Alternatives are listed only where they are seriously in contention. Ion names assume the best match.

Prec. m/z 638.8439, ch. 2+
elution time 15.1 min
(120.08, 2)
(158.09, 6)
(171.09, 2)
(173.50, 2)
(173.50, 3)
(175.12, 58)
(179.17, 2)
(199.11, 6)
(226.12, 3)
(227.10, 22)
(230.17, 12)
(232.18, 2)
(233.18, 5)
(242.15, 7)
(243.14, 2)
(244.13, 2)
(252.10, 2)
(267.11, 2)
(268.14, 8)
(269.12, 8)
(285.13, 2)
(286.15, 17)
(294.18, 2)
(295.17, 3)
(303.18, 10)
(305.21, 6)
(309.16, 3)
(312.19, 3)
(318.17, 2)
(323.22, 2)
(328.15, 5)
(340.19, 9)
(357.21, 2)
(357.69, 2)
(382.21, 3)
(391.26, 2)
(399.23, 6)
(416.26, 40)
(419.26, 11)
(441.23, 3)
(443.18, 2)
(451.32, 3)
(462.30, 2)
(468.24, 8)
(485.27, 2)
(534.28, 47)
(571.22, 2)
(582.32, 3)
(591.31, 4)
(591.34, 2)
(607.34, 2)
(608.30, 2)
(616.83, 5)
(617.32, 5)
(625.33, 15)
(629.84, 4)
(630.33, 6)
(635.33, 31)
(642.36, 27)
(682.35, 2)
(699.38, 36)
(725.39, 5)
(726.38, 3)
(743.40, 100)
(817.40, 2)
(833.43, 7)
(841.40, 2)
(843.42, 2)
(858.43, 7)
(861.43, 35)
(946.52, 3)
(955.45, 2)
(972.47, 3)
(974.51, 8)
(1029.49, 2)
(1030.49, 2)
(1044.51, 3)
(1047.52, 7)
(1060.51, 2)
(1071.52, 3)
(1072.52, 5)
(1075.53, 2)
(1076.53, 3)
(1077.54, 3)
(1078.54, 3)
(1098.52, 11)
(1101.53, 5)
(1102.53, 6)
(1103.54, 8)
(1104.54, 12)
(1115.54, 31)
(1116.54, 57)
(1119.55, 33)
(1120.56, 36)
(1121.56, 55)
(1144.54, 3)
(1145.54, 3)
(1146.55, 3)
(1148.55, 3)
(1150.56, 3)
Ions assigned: y6 (743.40); y1 (175.12); b2 (534.28); y3 (416.26); b5 (861.43); b3 (635.33); y5 (642.36); int. PE (227.10); y2-NH3 (286.15); y5-NH3 (625.33); b1 (419.26); y2 (303.18); int. PEI (340.19); int. PEIQ (468.24); b6 (974.51); int. IQ (242.15); y7 (858.43); a5 (833.43); y1-NH3 (158.09); int. TP (199.11); prec-NH3^2 (630.33); y3-NH3 (399.23); tag ion (305.21); b3-H2O (617.32); int. TPE (328.15); y6-H2O (725.39); prec-H2O^2 (629.84); y6-NH3 (726.38); a6 (946.52); int. TPEI (441.23); a3 (607.34); a1 (391.26); y7-NH3 (841.40); b5-H2O (843.42); int. DTPE (443.18)
First choice: (+304.21)-NDTPEIQR
ID confidence: near certain
Alternative assignments: none found
Modified residues: a TMTpro tag on the N-terminus | Mass error: -0.9 ppm | Intensity explained: 54% | Order taken from the database: P4-E5

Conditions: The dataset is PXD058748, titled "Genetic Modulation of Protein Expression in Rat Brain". Material from Rattus norvegicus was analysed. Conditions of this sample: material: whole brain. The proteins underwent trypsin digestion. The mass spectrometer used was Orbitrap Fusion, with HCD as the fragmentation method.